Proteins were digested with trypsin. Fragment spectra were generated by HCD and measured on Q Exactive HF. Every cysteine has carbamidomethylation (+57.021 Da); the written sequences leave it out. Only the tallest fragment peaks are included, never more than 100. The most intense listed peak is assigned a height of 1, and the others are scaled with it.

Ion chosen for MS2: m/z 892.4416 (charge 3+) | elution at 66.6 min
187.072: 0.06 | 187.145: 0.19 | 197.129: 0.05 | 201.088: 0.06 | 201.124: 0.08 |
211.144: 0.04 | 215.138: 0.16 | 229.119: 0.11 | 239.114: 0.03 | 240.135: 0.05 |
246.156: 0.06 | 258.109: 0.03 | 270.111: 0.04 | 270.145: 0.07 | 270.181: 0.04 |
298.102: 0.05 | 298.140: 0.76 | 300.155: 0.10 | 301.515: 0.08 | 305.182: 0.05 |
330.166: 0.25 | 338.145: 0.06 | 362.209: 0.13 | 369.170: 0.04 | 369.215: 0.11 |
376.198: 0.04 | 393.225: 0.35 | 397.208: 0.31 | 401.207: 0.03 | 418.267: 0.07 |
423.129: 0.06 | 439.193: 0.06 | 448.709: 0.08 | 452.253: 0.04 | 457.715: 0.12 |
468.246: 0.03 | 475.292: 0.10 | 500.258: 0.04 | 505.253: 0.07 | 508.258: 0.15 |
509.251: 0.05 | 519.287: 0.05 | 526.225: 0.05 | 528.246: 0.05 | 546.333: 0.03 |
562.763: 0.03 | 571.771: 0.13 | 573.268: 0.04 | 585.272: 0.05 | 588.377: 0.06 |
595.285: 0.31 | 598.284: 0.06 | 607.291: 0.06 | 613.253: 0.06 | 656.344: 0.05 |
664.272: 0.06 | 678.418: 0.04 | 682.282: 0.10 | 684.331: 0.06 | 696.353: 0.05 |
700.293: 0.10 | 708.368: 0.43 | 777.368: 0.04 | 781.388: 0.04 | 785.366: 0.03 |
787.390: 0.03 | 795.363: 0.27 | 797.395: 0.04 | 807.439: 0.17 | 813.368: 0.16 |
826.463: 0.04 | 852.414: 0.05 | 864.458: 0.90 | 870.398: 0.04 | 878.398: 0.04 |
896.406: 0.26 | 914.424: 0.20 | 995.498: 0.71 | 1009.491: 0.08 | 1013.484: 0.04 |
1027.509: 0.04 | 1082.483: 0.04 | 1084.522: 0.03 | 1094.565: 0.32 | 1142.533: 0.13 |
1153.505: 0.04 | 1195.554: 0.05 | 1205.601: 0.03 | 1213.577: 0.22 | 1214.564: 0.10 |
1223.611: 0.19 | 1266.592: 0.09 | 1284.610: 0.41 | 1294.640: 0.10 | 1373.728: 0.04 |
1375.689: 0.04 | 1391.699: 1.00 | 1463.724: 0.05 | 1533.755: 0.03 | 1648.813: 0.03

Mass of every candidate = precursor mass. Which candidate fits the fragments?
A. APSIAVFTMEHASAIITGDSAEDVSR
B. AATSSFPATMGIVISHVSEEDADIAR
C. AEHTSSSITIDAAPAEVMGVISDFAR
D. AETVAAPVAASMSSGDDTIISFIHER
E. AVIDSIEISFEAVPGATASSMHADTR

The peptide is AEHTSSSITIDAAPAEVMGVISDFAR (C).

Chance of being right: 99%
Matched peaks:
1391.70 → y13
864.46 → y8
298.14 → y5^2
995.50 → y9
708.37 → y6
1284.61 → b13
393.23 → y3
1094.57 → y10
595.29 → y5
397.21 → PAEV internal
795.36 → b8-H2O
896.41 → b9-H2O
330.17 → TID internal
1213.58 → b12
914.42 → b9
187.15 → IT-CO internal
1223.61 → y11
807.44 → y7
215.14 → IT internal
813.37 → b8
508.26 → y4
571.77 → b11^2
1142.53 → b11
457.72 → b9^2
229.12 → ID internal
682.28 → b7-H2O
700.29 → b7
1294.64 → y12
300.16 → IDA internal
1266.59 → b13-H2O
1009.49 → b10-H2O
201.12 → SI internal
448.71 → b9-H2O^2
505.25 → b10-H2O^2
187.07 → DA internal
246.16 → y2
598.28 → b12-H2O^2
613.25 → b6
607.29 → b12^2
439.19 → b4
338.15 → b3
201.09 → b2
240.14 → AAP internal
696.35 → y13^2
528.25 → PAEVM internal
1195.55 → b12-H2O
585.27 → PAEVMG internal
526.23 → b5
197.13 → IT-H2O internal
1027.51 → b10
376.20 → y3-NH3
270.18 → GVI internal
258.11 → DAA internal
562.76 → b11-H2O^2
1533.76 → y15
1648.81 → y16
1205.60 → y11-H2O
239.11 → HT internal
1084.52 → b22^2